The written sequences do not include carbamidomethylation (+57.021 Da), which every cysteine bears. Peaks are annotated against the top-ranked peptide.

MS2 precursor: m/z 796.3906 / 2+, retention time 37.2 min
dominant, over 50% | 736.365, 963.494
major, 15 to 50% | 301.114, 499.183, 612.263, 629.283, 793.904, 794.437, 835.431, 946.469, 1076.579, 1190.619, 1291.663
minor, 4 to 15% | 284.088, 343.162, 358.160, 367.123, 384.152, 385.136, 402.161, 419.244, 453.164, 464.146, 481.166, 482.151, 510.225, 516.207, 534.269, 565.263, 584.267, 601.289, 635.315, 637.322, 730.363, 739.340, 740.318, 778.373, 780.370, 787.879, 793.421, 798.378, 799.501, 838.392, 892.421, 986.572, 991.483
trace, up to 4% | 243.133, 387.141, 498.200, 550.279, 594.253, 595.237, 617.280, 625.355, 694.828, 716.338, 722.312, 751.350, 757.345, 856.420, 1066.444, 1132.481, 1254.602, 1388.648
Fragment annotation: y8 at 963.494; y6 at 736.365; y7 at 835.431; y10 at 1190.619; y11 at 1291.663; y9 at 1076.579; b6 at 629.283; b3 at 301.114; y8-17 at 946.469; b6-17 at 612.263; b5-17 at 499.183; b5 at 516.207; y5 at 635.315; b4 at 402.161; y4 at 534.269; y3 at 419.244; b7-18 at 739.340; b8-18 at 838.392; b7-17 at 740.318; b3-17 at 284.088; a6 at 601.289; precursor-17^2+ at 787.879; b4-17 at 385.136; y11-18^2+ at 637.322; b4-18 at 384.152; y13-18^2+ at 730.363; b8 at 856.420; b7 at 757.345; b5-18 at 498.200
First choice: NGETNIQVTTDLMR
Reliability: 0.99
Formula: C64H110N20O25S
Calculated monoisotopic mass: 1590.7672 Da
Bond coverage: 9 of 13
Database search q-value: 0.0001
Precursor neutral mass: 1590.767 Da
Order not shown by the fragments: N1-E3, L12-R14

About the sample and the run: Sample source (organism): Arabidopsis thaliana. Proteins were digested with trypsin. Measurements were performed with maXis as the instrument.